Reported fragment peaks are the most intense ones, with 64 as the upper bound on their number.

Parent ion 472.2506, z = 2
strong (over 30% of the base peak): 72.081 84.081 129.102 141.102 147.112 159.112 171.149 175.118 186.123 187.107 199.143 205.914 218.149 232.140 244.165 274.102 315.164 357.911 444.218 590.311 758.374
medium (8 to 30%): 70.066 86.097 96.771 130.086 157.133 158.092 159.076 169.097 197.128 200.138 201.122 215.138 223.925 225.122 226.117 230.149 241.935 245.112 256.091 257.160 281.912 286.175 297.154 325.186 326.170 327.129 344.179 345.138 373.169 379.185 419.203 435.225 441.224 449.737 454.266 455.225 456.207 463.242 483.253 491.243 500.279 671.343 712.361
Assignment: K[+57.0215]SNLPDGR
Reliability: 0.80
Next best: [+57.0215]-KSNLPDGR (prob. 0.10)
The fragments leave the site open.
Ions assigned, taking the likeliest candidate: y1 (175.12), y2 (232.14), y4 (444.22), y6 (671.34), y7 (758.37), b4 (500.28), b6 (712.36), y1-NH3 (158.09), b4-NH3 (483.25), precursor-H2O^2 (463.24), int(SNL-H2O) (297.15), int(SNL) (315.16), int(NLP) (325.19), int(LPD) (326.17), imm(P) (70.07), imm(L/I) (86.10)

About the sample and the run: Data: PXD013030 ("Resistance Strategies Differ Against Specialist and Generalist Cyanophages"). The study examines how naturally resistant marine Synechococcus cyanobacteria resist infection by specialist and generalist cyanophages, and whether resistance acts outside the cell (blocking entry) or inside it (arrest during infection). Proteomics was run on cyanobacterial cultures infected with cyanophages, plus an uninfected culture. Sample conditions: organism: Synechococcus; treatment: cyanophage infection. The protease used was trypsin. The mass spectrometer used was Q Exactive, with HCD as the fragmentation method.